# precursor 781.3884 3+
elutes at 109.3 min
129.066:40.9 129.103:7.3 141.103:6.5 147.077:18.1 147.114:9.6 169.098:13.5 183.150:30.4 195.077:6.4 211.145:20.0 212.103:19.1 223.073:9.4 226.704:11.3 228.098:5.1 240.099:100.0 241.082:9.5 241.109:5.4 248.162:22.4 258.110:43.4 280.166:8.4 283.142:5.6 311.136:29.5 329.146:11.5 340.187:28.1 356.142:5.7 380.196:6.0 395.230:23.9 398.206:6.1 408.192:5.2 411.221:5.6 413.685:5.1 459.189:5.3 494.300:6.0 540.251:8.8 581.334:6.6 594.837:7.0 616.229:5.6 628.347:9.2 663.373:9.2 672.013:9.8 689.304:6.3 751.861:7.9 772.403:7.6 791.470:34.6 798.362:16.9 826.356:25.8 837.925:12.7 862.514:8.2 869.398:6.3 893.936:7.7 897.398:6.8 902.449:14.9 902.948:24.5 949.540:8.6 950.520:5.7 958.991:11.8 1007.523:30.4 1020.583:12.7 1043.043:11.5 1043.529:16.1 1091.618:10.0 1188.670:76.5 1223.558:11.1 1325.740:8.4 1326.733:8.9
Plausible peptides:
1) EQAPLEMSMHPAASAPLSVFTK	near certain, 99%
Modified residues: none | Chemical formula: C103H164N26O32S2 | Explained intensity: 72% | Residues the ladder does not order: E1-Q2, S8-M9, P16-L17
Annotated peaks:
129.066:40.9 [unknown] 129.103:7.3 [y1-H2O] 141.103:6.5 [AP-CO internal] 147.077:18.1 [unknown] 147.114:9.6 [y1] 169.098:13.5 [AP internal] 183.150:30.4 [PL-CO internal] 195.077:6.4 [unknown] 211.145:20.0 [PL internal] 212.103:19.1 [unknown] 223.073:9.4 [unknown] 226.704:11.3 [unknown] 228.098:5.1 [unknown] 240.099:100.0 [b2-H2O] 241.082:9.5 [b2-NH3] 241.109:5.4 [unknown] 248.162:22.4 [y2] 258.110:43.4 [b2] 280.166:8.4 [unknown] 283.142:5.6 [unknown] 311.136:29.5 [b3-H2O] 329.146:11.5 [b3] 340.187:28.1 [PLE internal] 356.142:5.7 [SMH internal] 380.196:6.0 [unknown] 395.230:23.9 [y3] 398.206:6.1 [PAASA internal] 408.192:5.2 [b4-H2O] 411.221:5.6 [unknown] 413.685:5.1 [unknown] 459.189:5.3 [unknown] 494.300:6.0 [y4] 540.251:8.8 [unknown] 581.334:6.6 [y5] 594.837:7.0 [y12^2+] 616.229:5.6 [unknown] 628.347:9.2 [unknown] 663.373:9.2 [y13^2+] 672.013:9.8 [y19^3+] 689.304:6.3 [PLEMSM internal] 751.861:7.9 [unknown] 772.403:7.6 [y15^2+] 791.470:34.6 [y7] 798.362:16.9 [unknown] 826.356:25.8 [unknown] 837.925:12.7 [y16^2+] 862.514:8.2 [y8] 869.398:6.3 [unknown] 893.936:7.7 [y17-NH3^2+] 897.398:6.8 [unknown] 902.449:14.9 [y17^2+] 902.948:24.5 [y17^2+ isotope] 949.540:8.6 [y9] 950.520:5.7 [unknown] 958.991:11.8 [y18^2+] 1007.523:30.4 [y19^2+] 1020.583:12.7 [y10] 1043.043:11.5 [y20^2+] 1043.529:16.1 [unknown] 1091.618:10.0 [y11] 1188.670:76.5 [y12] 1223.558:11.1 [unknown] 1325.740:8.4 [y13] 1326.733:8.9 [y13 isotope]

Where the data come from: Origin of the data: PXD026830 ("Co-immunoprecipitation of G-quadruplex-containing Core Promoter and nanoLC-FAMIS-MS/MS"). The specimen is from Homo sapiens. The study asks how G-quadruplex structures in core promoter DNA influence transcription by identifying nuclear proteins that bind a biotin-labeled G4-forming core promoter DNA. Pull-downs with HEK293T nuclear extract were done with or without the G4-stabilizing ligand TMPyP4 (20 µM). Experimental condition: strain: HEK293T; material: nuclear extract; extract: pull-down with biotinylated G4-containing core promoter DNA; treatment: vehicle (DMSO). Digestion was done with trypsin. Fragmentation by HCD; spectra measured on Orbitrap Exploris 480.